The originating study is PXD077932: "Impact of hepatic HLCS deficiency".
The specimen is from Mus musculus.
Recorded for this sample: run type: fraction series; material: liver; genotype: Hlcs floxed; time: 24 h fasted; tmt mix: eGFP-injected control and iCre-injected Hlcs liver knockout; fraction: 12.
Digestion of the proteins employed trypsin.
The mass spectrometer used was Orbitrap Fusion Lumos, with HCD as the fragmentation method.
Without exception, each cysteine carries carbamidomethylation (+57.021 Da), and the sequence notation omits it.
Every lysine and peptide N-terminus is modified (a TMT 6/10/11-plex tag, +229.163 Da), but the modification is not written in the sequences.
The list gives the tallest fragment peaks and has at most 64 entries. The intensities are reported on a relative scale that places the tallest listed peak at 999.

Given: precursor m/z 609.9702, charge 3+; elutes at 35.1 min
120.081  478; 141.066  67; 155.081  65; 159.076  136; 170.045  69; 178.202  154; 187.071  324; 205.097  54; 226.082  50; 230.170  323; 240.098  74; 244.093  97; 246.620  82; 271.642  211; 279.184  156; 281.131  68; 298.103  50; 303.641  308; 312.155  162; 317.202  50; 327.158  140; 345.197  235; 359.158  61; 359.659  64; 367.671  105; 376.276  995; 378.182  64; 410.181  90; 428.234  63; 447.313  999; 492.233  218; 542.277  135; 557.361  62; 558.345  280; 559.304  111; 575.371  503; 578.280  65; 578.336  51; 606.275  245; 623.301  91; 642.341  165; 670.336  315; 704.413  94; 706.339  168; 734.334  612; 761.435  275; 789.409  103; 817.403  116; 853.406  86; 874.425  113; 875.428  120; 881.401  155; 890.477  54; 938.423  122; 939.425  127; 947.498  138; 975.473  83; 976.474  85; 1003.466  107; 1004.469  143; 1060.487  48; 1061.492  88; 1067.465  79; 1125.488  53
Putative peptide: DM[Oxidation]NQFGEGEQAK (very strong, 99%)
Modifications: oxidation on M2 | Molecular formula: C71[13C]8H124N18[15N]2O27S | Calculated mass: 1826.8875 Da | Mass error: +0.7 ppm | Matched intensity: 73% | Cleavages seen: 11 of 11 | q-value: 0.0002 | Precursor neutral mass: 1826.889 Da
Fragment assignments: 120.08 (Imm-F); 159.08 (GE-CO internal); 187.07 (GE internal); 205.10 (FG internal); 226.08 (GEG-H2O internal); 230.17 (cleaved tag); 244.09 (GEG internal); 317.20 (a1); 345.20 (b1); 376.28 (y1); 428.23 (b2-CH4SO); 447.31 (y2); 492.23 (b2); 542.28 (b3-CH4SO); 557.36 (y3-H2O); 558.35 (y3-NH3); 575.37 (y3); 578.28 (a3); 606.28 (b3); 670.34 (b4-CH4SO); 704.41 (y4); 706.34 (a4); 734.33 (b4); 761.44 (y5); 817.40 (b5-CH4SO); 853.41 (a5); 874.43 (b6-CH4SO); 875.43 (b6-CH4SO iso1); 881.40 (b5); 890.48 (y6); 938.42 (b6); 939.43 (b6 iso1); 947.50 (y7); 1003.47 (b7-CH4SO); 1060.49 (b8-CH4SO); 1067.47 (b7)